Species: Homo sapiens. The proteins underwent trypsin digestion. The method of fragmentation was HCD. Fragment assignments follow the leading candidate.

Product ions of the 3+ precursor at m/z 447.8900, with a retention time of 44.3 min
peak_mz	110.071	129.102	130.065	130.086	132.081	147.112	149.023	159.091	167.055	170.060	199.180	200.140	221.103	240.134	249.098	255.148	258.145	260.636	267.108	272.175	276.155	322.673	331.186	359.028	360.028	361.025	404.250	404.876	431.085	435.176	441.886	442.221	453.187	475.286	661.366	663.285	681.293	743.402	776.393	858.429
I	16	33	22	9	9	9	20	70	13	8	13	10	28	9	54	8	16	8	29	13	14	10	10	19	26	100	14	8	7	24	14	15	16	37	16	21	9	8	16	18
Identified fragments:
147.112: y1
276.155: y2
404.250: y3
475.286: y4
661.366: y5
331.186: y5^2+
776.393: y6
404.876: y9^3+
267.108: b2
453.187: b3
681.293: b5
129.102: y1-H2O
130.086: y1-NH3
258.145: y2-H2O
322.673: y5-NH3^2+
249.098: b2-H2O
435.176: b3-H2O
663.285: b5-H2O
441.886: p-H2O^3+
200.140: internal AK
110.071: immonium H
159.091: immonium W
442.221: p-H2O^3+ iso1
Sequences that fit: {"EHWLDWAKEK": "99%"}
Modified residues: none
Elemental formula: C63H88N16O17
Precursor mass error: -2.4 ppm
Share of listed intensity explained: 59%
Cleavages seen: 9 of 9
Species: Homo sapiens
Precursor neutral mass: 1340.648 Da